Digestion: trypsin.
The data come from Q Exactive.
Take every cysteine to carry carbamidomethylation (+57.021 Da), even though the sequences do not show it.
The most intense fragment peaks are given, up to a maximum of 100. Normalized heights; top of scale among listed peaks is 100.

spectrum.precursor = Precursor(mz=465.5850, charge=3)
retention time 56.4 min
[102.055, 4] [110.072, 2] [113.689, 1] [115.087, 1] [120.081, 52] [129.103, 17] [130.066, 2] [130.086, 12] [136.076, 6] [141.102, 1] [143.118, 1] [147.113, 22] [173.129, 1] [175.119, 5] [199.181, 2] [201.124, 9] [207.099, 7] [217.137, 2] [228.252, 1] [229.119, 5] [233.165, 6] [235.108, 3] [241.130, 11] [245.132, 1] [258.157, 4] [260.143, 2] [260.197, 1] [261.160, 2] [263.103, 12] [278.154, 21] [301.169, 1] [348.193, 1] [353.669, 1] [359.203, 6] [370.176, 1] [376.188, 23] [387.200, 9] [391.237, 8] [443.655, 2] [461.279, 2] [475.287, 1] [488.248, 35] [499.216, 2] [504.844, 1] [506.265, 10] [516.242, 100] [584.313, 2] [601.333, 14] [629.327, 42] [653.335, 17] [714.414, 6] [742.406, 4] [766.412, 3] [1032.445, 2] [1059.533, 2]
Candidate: TREEILFDIMK
ID confidence: almost certain, 99%
Elemental formula: C62H103N15O19S
Monoisotopic mass: 1393.7275 Da
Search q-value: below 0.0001
Protein: HD-GYP domain-containing protein (HMPREF9195_00955, A0AA87TF75)
Neutral mass: 1393.733 Da
Residues the ladder does not order: T1-R2
Peak annotations:
102.055: Imm-E
120.081: Imm-F
129.103: y1-18
130.086: y1-17
147.113: y1
201.124: int. DI-28
217.137: int. IM-28
229.119: int. DI
233.165: int. LF-28
235.108: int. FD-28
241.130: b2-17
245.132: int. IM
258.157: b2
260.143: y2-18
261.160: int. LF
263.103: int. FD
278.154: y2
359.203: a3
370.176: b3-17
376.188: int. LFD
387.200: b3
391.237: y3
488.248: a4
499.216: b4-17
506.265: y4
516.242: b4
601.333: a5
629.327: b5
653.335: y5
714.414: a6
742.406: b6
766.412: y6